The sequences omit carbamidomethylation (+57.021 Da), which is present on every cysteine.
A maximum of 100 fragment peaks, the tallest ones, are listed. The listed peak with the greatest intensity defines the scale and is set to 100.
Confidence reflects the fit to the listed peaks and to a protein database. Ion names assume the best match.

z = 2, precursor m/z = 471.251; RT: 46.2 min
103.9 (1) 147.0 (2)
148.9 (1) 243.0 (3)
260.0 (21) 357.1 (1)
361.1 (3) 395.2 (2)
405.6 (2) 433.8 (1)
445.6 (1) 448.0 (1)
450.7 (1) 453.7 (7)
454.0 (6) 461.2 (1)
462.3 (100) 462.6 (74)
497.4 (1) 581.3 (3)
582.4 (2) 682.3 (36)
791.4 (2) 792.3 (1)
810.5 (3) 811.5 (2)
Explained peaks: [(395.2, "y3"), (581.3, "y5"), (682.3, "y6"), (810.5, "y7"), (405.6, "y7++"), (260.0, "b2"), (361.1, "b3"), (243.0, "b2-NH3"), (462.3, "parent-H2O++")]
Possible sequences: {"MQTSVTFK": 0.99}
Modified residues: none; Theoretical neutral mass: 940.4688 Da; Explained intensity: 62%; Backbone bonds with an ion: 4 of 7; Protein: Ribosome hibernation promoting factor (hpf, S7V2L1); Protein positions: 1-8; Neutral mass: 940.487 Da; Stretches of unproven order: S4-V5, T6-K8

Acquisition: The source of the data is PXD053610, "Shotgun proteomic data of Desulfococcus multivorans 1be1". Species of origin: Desulfococcus multivorans DSM 2059. Proteogenomic study of how Desulfobacteraceae sulfate-reducing bacteria achieve nutritional versatility. Desulfococcus multivorans 1be1 was grown on many single substrates (17 conditions), and whole-cell soluble proteomes from three biological replicates per substrate were profiled by shotgun LC-MS/MS to find substrate-specific and constitutive proteins. The sample: strain: 1be1 (DSM 2059); material: cells; extract: whole-cell lysate, tryptic digest (soluble proteins, shotgun). Digestion was done with trypsin. The mass spectrometer used for acquisition was Bruker Daltonics amaZon series. The fragment scans are low resolution (about ±0.5 m/z).